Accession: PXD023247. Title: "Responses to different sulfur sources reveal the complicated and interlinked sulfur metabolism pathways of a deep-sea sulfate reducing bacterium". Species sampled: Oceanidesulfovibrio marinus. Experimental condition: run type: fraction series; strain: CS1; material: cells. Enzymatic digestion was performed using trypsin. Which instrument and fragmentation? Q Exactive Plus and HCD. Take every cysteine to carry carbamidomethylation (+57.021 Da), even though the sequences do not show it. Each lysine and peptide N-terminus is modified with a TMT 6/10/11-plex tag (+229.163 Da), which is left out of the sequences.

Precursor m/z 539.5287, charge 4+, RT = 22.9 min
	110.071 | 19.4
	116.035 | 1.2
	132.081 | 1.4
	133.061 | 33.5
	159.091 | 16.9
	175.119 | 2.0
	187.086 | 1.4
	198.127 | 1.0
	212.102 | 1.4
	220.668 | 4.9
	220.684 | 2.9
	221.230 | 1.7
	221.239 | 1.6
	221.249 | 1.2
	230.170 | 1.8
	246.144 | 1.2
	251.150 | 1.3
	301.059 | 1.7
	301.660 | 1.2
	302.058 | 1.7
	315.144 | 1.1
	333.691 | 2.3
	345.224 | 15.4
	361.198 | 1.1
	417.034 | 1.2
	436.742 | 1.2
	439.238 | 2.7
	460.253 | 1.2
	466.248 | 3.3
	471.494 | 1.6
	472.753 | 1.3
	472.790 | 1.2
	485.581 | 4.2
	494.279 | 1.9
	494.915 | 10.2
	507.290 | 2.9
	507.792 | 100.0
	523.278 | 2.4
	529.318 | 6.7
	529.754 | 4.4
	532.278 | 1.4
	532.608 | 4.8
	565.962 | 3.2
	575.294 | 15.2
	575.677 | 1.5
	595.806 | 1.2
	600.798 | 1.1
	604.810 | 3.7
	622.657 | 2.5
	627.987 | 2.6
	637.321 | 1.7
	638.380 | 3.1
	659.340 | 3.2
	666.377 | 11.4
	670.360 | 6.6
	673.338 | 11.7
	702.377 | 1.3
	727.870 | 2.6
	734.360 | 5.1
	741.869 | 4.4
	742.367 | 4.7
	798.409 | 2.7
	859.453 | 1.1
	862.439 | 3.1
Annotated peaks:
133.06  y1
246.14  y2
529.32  b3
666.38  b4
333.69  b4^2
439.24  b6^2
604.81  b9^2
673.34  b10^2
741.87  b11^2
494.92  b11^3
798.41  b12^2
532.61  b12^3
862.44  b13^2
575.29  b13^3
637.32  b14^3
116.04  y1-NH3
859.45  b6-H2O
595.81  b9-H2O^2
638.38  a4
212.10  internal PN
251.15  internal HI
315.14  internal QW
110.07  imm(H)
159.09  imm(W)
230.17  tag ion
742.37  b11^2 M+1
Proposed sequence: EVAHPNTTEHHIQWIN
Match confidence: 0.99
Precursor error: +2.2 ppm | Matched intensity: 46% | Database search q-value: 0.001 | Protein's organism: Oceanidesulfovibrio marinus | Measured neutral mass: 2154.086 Da | Peptide ends: one end was not made by the enzyme